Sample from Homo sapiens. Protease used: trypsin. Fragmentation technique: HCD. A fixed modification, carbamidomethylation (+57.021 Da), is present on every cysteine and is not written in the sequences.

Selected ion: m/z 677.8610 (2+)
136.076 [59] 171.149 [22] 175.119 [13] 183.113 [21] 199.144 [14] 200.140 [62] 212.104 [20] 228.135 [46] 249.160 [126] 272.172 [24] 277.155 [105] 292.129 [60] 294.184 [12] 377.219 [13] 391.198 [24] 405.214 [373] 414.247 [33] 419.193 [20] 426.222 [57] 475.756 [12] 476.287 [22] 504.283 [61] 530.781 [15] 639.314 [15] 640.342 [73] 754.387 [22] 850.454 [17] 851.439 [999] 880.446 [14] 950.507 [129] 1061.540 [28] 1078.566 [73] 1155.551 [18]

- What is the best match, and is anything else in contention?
  LYQVPNPQ[+0.9840]AAPR
Match confidence: almost certain, 98%

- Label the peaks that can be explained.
  Y immonium 136.076; y1 175.119; internal QV-CO 200.140; internal PN 212.104; internal QV 228.135; a2 249.160; y2 272.172; b2 277.155; internal YQ 292.129; a3 377.219; internal YQV 391.198; b3 405.214; y4 414.247; y8^2 426.222; y9^2 475.756; a4 476.287; b4 504.283; y6 640.342; y7 754.387; y8 851.439; y9 950.507; y10-NH3 1061.540; y10 1078.566

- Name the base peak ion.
  The m/z 851.439 peak is y8, meaning the last 8 residues (PNPQAAPR), charge 1+.